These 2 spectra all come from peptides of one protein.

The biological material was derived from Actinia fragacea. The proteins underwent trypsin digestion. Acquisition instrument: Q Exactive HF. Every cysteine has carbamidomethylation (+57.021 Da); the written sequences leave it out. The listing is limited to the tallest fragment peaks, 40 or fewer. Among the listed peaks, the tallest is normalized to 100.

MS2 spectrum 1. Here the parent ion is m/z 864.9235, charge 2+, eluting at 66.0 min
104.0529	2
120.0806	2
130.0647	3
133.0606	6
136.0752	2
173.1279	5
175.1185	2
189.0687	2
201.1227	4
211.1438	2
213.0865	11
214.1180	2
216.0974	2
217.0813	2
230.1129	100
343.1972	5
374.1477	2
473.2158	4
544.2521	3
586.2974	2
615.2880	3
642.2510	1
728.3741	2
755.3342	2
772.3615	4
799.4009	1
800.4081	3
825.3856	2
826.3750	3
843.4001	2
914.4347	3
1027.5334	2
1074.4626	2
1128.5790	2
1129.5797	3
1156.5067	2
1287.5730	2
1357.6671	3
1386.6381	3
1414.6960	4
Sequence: GMVEQNLAACVNVIPN 99%
Peak assignments: 230.1129 is y2, 213.0865 is y2-NH3, 133.0606 is y1, 343.1972 is y3, 772.3615 is b7, 473.2158 is CVNV internal, 914.4347 is b9, 1386.6381 is b13, 826.3750 is b8-NH3, 104.0529 is imm(M), 755.3342 is b7-NH3, 843.4001 is b8, 1287.5730 is b12, 825.3856 is b8-H2O, 189.0687 is b2, 214.1180 is VN internal, 374.1477 is CVN internal, 1156.5067 is b11-NH3, 1074.4626 is b10, 211.1438 is IP internal, 642.2510 is b6-NH3

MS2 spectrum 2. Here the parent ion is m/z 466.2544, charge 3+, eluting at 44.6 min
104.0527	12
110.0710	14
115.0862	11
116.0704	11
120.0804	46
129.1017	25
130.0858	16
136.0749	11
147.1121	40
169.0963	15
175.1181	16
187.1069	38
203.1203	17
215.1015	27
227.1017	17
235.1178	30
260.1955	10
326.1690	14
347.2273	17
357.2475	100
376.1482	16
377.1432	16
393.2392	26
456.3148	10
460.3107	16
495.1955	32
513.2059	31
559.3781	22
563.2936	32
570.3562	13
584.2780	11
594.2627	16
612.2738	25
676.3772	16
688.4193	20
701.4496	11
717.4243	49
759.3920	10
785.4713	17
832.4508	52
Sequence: HPYDVPEVISLK 99%
Peak assignments: 147.1121 is y1, 495.1955 is b4-H2O, 513.2059 is b4, 235.1178 is b2, 393.2392 is y7^2, 129.1017 is y1-H2O, 612.2738 is b5, 559.3781 is y5, 688.4193 is y6, 347.2273 is y3, 785.4713 is y7, 130.0858 is y1-NH3, 460.3107 is y4, 594.2627 is b5-H2O, 376.1482 is PYD internal, 110.0710 is imm(H), 326.1690 is VPE internal, 136.0749 is imm(Y), 584.2780 is a5, 260.1955 is y2

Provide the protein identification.
Protein CutA homolog (LOC116297729, A0A6P8I2X6, Actinia tenebrosa).

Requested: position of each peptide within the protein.
GMVEQNLAACVNVIPN (52-67), HPYDVPEVISLK (106-117).

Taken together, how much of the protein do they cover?
20% of the sequence (28 out of 139 residues).